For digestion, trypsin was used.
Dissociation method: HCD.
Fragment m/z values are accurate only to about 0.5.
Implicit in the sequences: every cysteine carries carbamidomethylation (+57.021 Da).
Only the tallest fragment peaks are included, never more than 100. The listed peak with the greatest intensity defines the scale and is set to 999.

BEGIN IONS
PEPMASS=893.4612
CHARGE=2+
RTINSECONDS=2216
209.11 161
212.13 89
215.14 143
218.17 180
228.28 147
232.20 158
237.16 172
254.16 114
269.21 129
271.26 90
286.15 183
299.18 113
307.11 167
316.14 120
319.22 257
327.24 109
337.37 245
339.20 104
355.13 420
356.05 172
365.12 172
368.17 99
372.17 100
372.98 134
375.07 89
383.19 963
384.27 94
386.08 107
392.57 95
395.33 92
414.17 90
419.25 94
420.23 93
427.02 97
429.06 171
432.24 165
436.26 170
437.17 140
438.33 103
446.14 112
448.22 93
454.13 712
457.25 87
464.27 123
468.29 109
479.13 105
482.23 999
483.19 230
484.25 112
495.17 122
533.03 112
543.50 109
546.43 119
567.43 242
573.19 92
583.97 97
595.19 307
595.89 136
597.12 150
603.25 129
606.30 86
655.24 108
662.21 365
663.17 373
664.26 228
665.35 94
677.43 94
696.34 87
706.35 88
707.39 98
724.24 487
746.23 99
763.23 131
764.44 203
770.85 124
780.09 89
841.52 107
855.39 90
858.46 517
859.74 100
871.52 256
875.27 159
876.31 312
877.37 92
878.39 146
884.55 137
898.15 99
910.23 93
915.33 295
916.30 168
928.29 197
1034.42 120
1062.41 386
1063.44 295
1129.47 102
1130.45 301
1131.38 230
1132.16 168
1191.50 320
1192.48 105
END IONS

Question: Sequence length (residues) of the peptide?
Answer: Its length is 18 residues.

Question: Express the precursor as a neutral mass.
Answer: It comes to 1784.908 Da, via (m/z − 1.00728) × 2.

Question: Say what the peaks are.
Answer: {"y3": 319.22, "y4": 432.24, "y6": 603.25, "y9": 858.46, "y10": 915.33, "y11": 1062.41, "y12": 1191.50, "b4": 383.19, "b5": 482.23, "b6": 595.19, "b7": 724.24, "b8": 871.52, "b9": 928.29, "b4-H2O": 365.12, "b5-H2O": 464.27, "b7-H2O": 706.35, "a4": 355.13, "a5": 454.13, "a7": 696.34, "y2 or a3": 218.17, "precursor-H2O++": 884.55, "b4 13C": 384.27, "b5 13C": 483.19, "y10 13C": 916.30, "y11 13C": 1063.44, "y12 13C": 1192.48}

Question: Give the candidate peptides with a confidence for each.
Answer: {"SGTHVLEFGPGTGNLTAK": "99%"}

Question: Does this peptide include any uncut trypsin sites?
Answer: No, none.

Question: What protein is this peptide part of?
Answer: Uncharacterized methyltransferase YrrT (yrrT, O32029), residues 45 to 62.

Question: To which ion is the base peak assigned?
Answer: The signal at m/z 482.23 is annotated b5: the first 5 residues (SGTHV), charge 1+.